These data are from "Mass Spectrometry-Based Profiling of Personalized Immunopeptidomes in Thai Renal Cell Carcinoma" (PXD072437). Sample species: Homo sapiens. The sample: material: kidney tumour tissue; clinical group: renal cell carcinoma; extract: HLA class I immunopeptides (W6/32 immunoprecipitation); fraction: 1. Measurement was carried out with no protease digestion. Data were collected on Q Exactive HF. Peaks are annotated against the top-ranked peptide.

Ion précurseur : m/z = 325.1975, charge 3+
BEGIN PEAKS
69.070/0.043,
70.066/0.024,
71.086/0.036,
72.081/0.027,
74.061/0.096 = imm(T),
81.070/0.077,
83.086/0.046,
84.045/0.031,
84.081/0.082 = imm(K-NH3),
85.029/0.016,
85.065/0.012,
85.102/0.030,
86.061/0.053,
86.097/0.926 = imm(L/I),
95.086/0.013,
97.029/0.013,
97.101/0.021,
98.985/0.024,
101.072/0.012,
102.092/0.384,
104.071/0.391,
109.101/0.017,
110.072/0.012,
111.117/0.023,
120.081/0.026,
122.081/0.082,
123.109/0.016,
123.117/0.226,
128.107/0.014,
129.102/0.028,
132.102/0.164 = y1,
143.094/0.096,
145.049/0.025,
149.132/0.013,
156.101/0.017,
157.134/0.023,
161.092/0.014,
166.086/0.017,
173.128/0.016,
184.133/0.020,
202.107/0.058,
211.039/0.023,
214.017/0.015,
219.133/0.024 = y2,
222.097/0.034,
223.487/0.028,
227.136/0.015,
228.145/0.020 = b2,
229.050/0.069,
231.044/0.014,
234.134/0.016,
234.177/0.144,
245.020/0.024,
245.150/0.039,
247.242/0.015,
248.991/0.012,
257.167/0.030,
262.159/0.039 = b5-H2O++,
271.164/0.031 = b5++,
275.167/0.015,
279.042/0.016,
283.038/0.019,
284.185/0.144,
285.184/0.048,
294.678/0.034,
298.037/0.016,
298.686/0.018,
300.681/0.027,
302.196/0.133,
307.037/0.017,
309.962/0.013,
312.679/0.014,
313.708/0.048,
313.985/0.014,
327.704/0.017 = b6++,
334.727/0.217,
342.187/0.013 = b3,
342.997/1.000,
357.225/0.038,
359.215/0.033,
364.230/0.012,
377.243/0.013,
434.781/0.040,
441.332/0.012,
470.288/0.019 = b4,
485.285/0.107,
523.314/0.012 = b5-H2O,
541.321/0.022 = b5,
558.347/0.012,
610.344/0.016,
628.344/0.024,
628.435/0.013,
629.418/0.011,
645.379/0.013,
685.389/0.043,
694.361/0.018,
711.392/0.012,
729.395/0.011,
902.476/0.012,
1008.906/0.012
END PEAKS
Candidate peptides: {"ARNKAITSL": "99%"}
Modified residues: none; Molecular formula: C41H76N14O13; Error: -1.0 ppm; Explained intensity: 24%; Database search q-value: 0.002; From protein: Nipped-B-like protein (NIPBL, Q6KC79); Location: 2645-2653; Taxon: Homo sapiens; Precursor neutral mass: 972.571 Da